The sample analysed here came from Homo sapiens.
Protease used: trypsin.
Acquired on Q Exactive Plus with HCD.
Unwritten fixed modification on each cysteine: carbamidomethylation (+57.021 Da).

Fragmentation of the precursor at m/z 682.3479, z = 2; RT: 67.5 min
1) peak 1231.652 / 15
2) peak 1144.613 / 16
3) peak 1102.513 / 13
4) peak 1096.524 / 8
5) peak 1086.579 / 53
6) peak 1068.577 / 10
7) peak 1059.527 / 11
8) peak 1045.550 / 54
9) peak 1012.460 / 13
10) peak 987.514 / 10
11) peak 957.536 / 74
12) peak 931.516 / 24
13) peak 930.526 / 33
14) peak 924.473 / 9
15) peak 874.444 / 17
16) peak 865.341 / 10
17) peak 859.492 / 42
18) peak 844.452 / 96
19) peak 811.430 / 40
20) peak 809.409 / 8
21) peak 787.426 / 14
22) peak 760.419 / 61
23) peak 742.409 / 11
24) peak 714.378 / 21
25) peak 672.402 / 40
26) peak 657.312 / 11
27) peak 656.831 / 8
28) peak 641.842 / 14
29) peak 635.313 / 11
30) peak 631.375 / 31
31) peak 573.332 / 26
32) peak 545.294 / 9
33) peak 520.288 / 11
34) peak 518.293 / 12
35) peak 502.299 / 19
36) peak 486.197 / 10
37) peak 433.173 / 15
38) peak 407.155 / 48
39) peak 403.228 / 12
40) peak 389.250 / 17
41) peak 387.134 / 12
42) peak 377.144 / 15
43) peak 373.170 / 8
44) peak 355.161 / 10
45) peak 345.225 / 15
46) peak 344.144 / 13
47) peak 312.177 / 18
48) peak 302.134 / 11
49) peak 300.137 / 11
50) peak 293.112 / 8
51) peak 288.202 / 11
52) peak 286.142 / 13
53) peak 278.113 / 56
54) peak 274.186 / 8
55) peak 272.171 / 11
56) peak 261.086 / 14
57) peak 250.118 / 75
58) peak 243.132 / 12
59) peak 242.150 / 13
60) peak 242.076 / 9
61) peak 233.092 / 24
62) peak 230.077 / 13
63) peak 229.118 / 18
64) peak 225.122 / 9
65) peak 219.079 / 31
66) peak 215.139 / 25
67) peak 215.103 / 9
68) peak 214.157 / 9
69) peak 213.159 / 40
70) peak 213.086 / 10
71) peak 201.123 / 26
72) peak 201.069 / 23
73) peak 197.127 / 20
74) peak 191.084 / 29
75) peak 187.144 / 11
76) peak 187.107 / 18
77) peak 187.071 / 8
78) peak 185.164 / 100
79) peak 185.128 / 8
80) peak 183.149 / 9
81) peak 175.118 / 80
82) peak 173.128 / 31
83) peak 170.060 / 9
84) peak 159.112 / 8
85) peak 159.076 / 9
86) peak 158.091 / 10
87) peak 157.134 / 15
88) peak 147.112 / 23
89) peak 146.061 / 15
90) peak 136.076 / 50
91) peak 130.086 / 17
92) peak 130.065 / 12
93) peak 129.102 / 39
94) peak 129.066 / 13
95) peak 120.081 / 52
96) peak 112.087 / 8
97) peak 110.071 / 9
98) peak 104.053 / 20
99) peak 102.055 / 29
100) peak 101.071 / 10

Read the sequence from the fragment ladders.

The precursor, m/z 682.3479 with charge state 2+, has neutral mass 1362.681 Da.

y series, C-terminal end first, starting from the mass of water plus a proton (19.018):
y1 175.118: +156.100 = R
y2 274.186: +99.068 = V
y3 345.225: +71.039 = A
y5 573.332: +228.107 = a gap consistent with D + L/I, or E + V, or M + P
y6 672.402: +99.070 = V
y7 787.426: +115.024 = D
y8 844.452: +57.026 = G
y9 957.536: +113.084 = L/I
y10 1086.579: +129.043 = E
The last y ion falls 277.11 short of MH+, which corresponds to a gap consistent with N + Y

The b series is read from the N-terminus and starts from a proton (1.007):
b2 278.113: +277.106 = a gap consistent with N + Y
b3 407.155: +129.042 = E

What the steps support is (277.106 Da)ELGDV(228.107 Da)AVR; they leave the rest open. Any L could be I.

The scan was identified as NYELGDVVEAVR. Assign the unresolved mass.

- NY: calculated 277.106, observed 277.106
- VE: calculated 228.111, observed 228.107
Total: 1362.678 Da calculated, 1362.681 Da from the precursor.

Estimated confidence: 99%
Peaks accounted for:
* 102.055 = immonium E
* 112.087 = immonium R-NH3
* 136.076 = immonium Y
* 158.091 = y1-NH3+
* 175.118 = y1+
* 250.118 = a2+
* 261.086 = b2-NH3+
* 274.186 = y2+
* 278.113 = b2+
* 286.142 = int. LGD
* 345.225 = y3+
* 407.155 = b3+
* 573.332 = y5+
* 672.402 = y6+
* 787.426 = y7+
* 844.452 = y8+
* 957.536 = y9+
* 1068.577 = y10-H2O+
* 1086.579 = y10+
Probable second peptide in the scan: MSVDAVEIETLR (2+, m/z 681.85): b2+ 219.079, y2+ 288.202, y3+ 389.250, b4+ 433.173, y4+ 518.293, y5+ 631.375, y6+ 760.419, y7+ 859.492, y8+ 930.526, y9+ 1045.550, y10+ 1144.613, y11+ 1231.652